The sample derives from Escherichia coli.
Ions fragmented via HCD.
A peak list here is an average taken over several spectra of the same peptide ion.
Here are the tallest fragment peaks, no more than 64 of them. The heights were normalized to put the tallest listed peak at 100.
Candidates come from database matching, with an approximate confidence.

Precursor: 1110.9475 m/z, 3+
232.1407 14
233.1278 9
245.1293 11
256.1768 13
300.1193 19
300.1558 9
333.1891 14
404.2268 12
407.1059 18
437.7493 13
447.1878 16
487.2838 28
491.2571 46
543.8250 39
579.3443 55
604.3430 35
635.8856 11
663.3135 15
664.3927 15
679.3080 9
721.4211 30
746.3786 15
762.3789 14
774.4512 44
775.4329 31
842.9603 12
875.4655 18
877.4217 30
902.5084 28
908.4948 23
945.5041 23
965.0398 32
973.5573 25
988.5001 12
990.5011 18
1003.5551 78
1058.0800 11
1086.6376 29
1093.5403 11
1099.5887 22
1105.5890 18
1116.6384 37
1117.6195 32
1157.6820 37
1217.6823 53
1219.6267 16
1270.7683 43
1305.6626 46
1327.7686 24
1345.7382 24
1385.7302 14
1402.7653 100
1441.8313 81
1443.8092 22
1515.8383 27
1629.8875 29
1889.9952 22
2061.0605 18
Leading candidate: RVPHIGDVVLAIGNPYNLGQTITQGIISATGR
Reliability: very strong
Formula: C147H244N44O44 | Protein: Serine endoprotease DegS (degS, P0AEE3) | Organism: Escherichia coli | Order taken from the database: R1-V2, P3-D7, P15-Y16, G25-I26, G31-R32
Explained peaks: {"232.1407": "y2", "256.1768": "b2", "333.1891": "y3", "404.2268": "y4", "437.7493": "b8++", "487.2838": "b9++", "491.2571": "y5", "543.8250": "b10++", "579.3443": "b11++", "604.3430": "y6", "635.8856": "b12++", "664.3927": "b13++", "721.4211": "b14++", "774.4512": "y8", "775.4329": "b7", "842.9603": "b16-NH3++", "902.5084": "y9", "908.4948": "b17++", "945.5041": "y18++", "965.0398": "b18++", "973.5573": "b9", "1003.5551": "y10", "1086.6376": "b10", "1116.6384": "y11", "1157.6820": "b11", "1217.6823": "y12", "1270.7683": "b12", "1327.7686": "b13", "1345.7382": "y13", "1385.7302": "y14-NH3", "1402.7653": "y14", "1441.8313": "b14", "1515.8383": "y15", "1629.8875": "y16", "1889.9952": "y18", "2061.0605": "y20"}